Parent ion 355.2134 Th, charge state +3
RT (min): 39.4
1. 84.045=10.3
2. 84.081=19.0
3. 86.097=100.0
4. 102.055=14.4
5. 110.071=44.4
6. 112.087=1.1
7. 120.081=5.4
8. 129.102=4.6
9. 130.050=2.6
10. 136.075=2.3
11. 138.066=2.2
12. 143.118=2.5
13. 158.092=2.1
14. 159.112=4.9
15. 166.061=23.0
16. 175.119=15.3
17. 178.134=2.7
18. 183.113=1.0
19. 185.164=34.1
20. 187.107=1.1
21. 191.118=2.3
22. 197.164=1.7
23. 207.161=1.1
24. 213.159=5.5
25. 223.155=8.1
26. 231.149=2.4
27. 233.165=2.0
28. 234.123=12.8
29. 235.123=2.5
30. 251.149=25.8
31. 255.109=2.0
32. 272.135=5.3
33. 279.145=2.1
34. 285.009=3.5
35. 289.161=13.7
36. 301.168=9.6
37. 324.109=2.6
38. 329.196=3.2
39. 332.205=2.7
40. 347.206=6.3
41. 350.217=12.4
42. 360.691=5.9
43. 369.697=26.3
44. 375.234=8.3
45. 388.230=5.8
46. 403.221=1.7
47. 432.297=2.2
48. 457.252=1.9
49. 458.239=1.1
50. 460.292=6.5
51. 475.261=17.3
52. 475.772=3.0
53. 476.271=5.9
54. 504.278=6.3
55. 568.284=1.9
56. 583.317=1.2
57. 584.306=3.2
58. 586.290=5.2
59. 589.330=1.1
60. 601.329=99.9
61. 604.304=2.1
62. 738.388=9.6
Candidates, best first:
* LVIHPETVR 99%
Modifications: none | Intensity explained: 70% | Cleavages seen: 7 of 8 | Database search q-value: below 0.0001 | Species: Amycolatopsis mediterranei | Neutral mass: 1062.618 Da | Residues whose order the peaks leave open: T7-V8
Fragment ions:
- immonium L/I, 86.097
- y5, 601.329
- immonium H, 110.071
- a2, 185.164
- y6^2, 369.697
- internal IH, 251.149
- y1, 175.119
- immonium E, 102.055
- internal VIH, 350.217
- immonium E-H2O, 84.045
- y6, 738.388
- y5^2, 301.168
- y3, 375.234
- internal IH-CO, 223.155
- y4, 504.278
- y6-H2O^2, 360.691
- b2, 213.159
- y5-NH3, 584.306
- y8^2, 475.772
- y1-NH3, 158.092
- y5-H2O, 583.317
- immonium R-NH3, 112.087

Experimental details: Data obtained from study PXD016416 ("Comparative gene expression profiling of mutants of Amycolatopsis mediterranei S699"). Sample source (organism): Amycolatopsis mediterranei S699. Sample conditions: material: cells. Proteins were cut into peptides with trypsin. Data were collected on Q Exactive.